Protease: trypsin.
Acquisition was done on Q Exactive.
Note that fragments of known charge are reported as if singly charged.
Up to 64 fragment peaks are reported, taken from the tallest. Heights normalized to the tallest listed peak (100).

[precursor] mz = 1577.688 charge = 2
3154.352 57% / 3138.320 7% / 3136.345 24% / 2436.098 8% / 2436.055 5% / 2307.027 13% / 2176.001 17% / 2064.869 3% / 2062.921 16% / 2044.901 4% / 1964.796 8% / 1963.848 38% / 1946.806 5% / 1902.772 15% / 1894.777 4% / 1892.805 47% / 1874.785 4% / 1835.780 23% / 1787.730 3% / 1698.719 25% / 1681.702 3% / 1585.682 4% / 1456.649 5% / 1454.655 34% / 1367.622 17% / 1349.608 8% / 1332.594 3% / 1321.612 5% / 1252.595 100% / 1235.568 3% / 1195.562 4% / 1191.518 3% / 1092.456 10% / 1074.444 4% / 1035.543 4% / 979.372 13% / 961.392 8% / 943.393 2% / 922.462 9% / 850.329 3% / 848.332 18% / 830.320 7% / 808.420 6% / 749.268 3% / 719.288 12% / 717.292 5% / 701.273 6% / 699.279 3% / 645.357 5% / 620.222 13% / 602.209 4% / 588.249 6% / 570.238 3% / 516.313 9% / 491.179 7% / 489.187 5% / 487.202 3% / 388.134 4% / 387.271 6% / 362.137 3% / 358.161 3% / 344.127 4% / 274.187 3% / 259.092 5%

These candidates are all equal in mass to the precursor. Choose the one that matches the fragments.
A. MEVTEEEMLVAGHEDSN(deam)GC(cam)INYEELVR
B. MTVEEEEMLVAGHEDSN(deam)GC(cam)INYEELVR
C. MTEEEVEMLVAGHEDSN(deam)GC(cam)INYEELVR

Answer: C

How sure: 99%
Fragment assignments: 259.09 EE internal, 274.19 y2, 344.13 b3-H2O, 358.16 EEV internal, 362.14 b3, 387.27 y3, 388.13 EEE internal, 487.20 EEEV internal, 491.18 b4, 516.31 y4, 602.21 b5-H2O, 620.22 b5, 645.36 y5, 701.27 b6-H2O, 719.29 b6, 808.42 y6, 830.32 b7-H2O, 848.33 b7, 922.46 y7, 979.37 b8, 1035.54 y8, 1074.44 b9-H2O, 1092.46 b9, 1191.52 b10, 1195.56 y9, 1235.57 y10-NH3, 1252.60 y10, 1332.59 y23++, 1349.61 y11-H2O, 1367.62 y11, 1454.66 y12, 1456.65 b13, 1585.68 b14, 1681.70 y14-NH3, 1698.72 y14, 1787.73 b16, 1835.78 y15, 1874.79 y16-H2O, 1892.81 y16, 1902.77 b17, 1946.81 y17-NH3, 1963.85 y17, 2044.90 y18-H2O, 2062.92 y18, 2176.00 y19, 2307.03 y20, 2436.10 y21, 3154.35 precursor